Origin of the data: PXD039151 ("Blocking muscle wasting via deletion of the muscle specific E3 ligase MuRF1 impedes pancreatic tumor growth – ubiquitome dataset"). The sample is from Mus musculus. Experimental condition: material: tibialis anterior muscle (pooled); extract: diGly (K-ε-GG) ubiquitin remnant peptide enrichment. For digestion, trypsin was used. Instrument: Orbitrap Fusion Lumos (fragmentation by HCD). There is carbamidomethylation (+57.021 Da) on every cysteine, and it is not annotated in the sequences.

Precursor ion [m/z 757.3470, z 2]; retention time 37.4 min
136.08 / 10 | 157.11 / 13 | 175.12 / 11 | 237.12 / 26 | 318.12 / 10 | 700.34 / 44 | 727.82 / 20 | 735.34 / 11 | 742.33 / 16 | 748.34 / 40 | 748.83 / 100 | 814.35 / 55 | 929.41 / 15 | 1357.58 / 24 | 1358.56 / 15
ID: RPSPFDAGTYSCR, highly likely, 90%
Modified residues: only the fixed ones | Elemental formula: C64H96N20O21S | Calculated monoisotopic mass: 1512.6780 Da | Error: +1.0 ppm | Protein match: Myosin-binding protein C, fast-type (Mybpc2, Q5XKE0) | Protein positions: 1104-1116 | Protein's organism: Mus musculus | Precursor neutral mass: 1512.679 Da
Peak annotations: 136.08 [Y immonium]; 157.11 [y1-H2O+]; 175.12 [y1+]; 318.12 [y2-NH3+]; 700.34 [b6+]; 748.34 [precursor-H2O++]; 748.83 [precursor-NH3++]; 814.35 [y7+]; 1357.58 [y12+]